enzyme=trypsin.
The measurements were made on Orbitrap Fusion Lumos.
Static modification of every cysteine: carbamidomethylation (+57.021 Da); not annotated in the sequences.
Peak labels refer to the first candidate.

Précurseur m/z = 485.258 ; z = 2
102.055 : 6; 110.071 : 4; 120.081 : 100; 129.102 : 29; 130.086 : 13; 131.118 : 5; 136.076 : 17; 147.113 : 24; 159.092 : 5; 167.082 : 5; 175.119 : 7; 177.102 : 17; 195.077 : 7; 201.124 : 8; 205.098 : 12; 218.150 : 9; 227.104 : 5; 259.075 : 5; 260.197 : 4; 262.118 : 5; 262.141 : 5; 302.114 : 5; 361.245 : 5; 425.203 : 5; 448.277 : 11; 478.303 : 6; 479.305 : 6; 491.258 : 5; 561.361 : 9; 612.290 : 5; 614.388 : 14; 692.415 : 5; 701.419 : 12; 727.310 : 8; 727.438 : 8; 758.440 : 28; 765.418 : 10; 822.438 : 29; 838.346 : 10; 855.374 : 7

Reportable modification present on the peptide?
Affirmative: oxidation on M4.

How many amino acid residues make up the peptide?
The peptide is 9 residues long.

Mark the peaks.
immonium F: 120.081
y(1)-H2O: 129.102
y(1)-NH3: 130.086
y(1): 147.113
a(2): 177.102
int(IS): 201.124
b(2): 205.098
y(2): 260.197
b(3): 262.118
y(3): 361.245
y(4): 448.277
y(5): 561.361
y(7)-CH4SO: 701.419
y(8)-CH4SO: 758.440
y(7): 765.418
y(8): 822.438

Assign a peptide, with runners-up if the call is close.
FGGM(+15.99)ISTLK
Probability correct: 0.99
Other possibilities: -

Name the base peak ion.
Ion: immonium F. m/z: 120.081. Corresponds to the immonium ion of phenylalanine.

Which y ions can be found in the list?
y1, y2, y3, y4, y5, y7 and y8.

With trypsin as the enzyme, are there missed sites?
Zero missed sites.